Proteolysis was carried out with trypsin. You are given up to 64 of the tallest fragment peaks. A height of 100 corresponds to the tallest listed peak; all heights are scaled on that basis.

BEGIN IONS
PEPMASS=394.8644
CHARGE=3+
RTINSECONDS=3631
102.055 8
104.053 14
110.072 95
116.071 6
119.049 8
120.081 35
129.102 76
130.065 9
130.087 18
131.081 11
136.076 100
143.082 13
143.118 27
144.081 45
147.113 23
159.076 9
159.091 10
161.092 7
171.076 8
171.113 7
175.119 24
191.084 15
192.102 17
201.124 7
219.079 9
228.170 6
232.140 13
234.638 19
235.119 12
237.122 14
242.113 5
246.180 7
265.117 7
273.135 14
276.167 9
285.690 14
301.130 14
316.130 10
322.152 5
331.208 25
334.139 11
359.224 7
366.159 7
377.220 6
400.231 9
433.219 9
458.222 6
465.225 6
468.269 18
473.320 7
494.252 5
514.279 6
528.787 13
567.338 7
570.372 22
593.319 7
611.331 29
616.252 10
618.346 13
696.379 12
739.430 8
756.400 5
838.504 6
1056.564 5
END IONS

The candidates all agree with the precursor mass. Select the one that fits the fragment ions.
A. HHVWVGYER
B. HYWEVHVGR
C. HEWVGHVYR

B, sequence HYWEVHVGR.

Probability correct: 99%
Annotation:
136.08  imm. Y
110.07  imm. H
331.21  y_3
175.12  y_1
234.64  y_4(2+)
468.27  y_4
301.13  b_2
273.14  a_2
232.14  y_2
696.38  y_6
159.09  imm. W
616.25  b_4
433.22  y_7-NH3(2+)
102.06  imm. E
567.34  y_5